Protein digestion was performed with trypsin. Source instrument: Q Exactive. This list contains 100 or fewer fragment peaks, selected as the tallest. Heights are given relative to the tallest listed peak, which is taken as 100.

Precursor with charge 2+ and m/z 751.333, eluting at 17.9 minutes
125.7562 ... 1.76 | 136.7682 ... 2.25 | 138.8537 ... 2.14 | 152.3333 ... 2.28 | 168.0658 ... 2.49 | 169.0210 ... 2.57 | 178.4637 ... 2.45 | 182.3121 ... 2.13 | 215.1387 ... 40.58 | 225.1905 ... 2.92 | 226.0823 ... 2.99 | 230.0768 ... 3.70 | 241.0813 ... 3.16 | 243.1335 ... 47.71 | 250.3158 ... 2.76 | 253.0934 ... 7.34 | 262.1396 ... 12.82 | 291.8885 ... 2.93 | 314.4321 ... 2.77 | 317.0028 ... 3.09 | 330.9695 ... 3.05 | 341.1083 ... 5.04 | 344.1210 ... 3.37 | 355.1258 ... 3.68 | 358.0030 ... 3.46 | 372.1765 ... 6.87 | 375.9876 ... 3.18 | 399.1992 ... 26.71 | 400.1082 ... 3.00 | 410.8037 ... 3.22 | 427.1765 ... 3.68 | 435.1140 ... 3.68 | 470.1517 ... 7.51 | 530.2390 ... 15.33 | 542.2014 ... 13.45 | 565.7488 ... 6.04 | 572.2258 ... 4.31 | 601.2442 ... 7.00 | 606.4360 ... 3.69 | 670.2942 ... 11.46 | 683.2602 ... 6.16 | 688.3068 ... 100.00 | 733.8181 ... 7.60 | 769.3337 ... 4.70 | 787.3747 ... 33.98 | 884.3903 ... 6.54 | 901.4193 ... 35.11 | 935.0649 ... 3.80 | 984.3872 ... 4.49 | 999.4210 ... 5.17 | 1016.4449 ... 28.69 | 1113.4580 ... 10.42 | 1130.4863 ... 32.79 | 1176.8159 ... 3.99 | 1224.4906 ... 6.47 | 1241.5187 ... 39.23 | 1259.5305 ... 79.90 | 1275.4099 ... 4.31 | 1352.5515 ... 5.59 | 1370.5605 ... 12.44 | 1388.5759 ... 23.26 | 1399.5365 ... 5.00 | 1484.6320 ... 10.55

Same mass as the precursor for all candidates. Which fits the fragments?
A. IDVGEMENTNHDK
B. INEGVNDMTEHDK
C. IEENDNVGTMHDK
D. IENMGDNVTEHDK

Candidate C. Matched b and y ions stand at 3 for A, 3 for B, 14 for C and 5 for D.

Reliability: 99%
Fragment assignments:
mz,ion
215.14,a2
230.08,int ND
243.13,b2
253.09,int HD
262.14,y2
344.12,int NDN
372.18,b3
399.20,y3
427.18,int GTMH
530.24,y4
565.75,y10++
601.24,b5
670.29,y6-H2O
688.31,y6
787.37,y7
884.39,y8-NH3
901.42,y8
999.42,y9-NH3
1016.44,y9
1113.46,y10-NH3
1130.49,y10
1241.52,y11-H2O
1259.53,y11
1370.56,y12-H2O
1388.58,y12